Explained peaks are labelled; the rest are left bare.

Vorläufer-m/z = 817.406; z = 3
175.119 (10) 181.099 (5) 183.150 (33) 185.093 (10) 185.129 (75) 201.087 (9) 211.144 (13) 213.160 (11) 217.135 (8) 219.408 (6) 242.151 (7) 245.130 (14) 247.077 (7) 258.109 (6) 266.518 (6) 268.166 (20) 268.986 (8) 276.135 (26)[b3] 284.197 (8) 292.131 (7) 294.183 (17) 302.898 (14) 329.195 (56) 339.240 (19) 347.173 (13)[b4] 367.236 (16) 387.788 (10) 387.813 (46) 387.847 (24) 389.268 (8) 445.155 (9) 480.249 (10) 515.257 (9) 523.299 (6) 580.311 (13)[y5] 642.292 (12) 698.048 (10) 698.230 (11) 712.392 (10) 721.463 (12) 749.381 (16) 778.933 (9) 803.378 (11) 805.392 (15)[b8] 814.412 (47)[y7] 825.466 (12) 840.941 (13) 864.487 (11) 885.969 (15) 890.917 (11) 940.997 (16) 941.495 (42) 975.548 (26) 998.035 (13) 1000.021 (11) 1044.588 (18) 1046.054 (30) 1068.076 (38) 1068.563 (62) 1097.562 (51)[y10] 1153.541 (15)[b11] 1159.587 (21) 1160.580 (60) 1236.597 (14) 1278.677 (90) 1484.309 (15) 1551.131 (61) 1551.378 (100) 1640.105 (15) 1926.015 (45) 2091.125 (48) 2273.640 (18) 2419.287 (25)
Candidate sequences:
1. AGFAIMDVYQGLSPSVSFYAAQK [highly likely, 90%]
Modifications: none
Calculated monoisotopic mass: 2449.1988 Da
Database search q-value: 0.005
Source protein: Phosphoesterase (FUT82_03695, A0A0B7H294)
Neutral mass: 2449.196 Da
Residues whose order the peaks leave open: A1-F3, I5-V8, Y9-G11, L12-S13, P14-V16, S17-F18, Y19-K23

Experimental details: Experimental condition: organism: Treponema phagedenis; material: cell pellet. The protease here was trypsin. Source instrument: Q Exactive.